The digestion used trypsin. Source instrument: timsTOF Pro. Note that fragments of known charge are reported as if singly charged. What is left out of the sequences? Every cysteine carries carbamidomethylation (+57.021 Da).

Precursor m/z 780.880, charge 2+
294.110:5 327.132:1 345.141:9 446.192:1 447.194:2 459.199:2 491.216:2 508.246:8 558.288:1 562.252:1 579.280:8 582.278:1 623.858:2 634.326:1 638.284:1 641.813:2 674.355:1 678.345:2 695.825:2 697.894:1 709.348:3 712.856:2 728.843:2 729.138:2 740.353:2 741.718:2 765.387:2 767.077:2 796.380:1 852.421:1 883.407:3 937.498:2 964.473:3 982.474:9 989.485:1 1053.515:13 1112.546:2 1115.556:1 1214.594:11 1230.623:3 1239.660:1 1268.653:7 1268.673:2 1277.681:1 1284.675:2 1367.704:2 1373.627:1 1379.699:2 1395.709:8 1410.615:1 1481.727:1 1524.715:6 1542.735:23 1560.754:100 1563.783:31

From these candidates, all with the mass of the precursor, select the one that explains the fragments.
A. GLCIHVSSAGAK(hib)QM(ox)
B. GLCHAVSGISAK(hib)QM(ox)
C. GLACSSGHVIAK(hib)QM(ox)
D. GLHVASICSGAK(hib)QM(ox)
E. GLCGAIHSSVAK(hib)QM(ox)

The answer is E. Counting the matched b and y ions gives 9 for A, 9 for B, 8 for C, 8 for D and 17 for E.

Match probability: 90%
Peak annotations: y_2 294.110, b_5 459.199, y_3-17 491.216, y_3 508.246, y_4-17 562.252, y_4 579.280, b_12^2 634.326, y_5 678.345, y_12^2 695.825, b_7 709.348, y_6 765.387, b_8 796.380, y_7 852.421, b_9 883.407, b_10-18 964.473, b_10 982.474, y_8 989.485, b_11 1053.515, y_11 1230.623, a_13 1367.704, y_12-17 1373.627, b_13 1395.709, parent 1560.754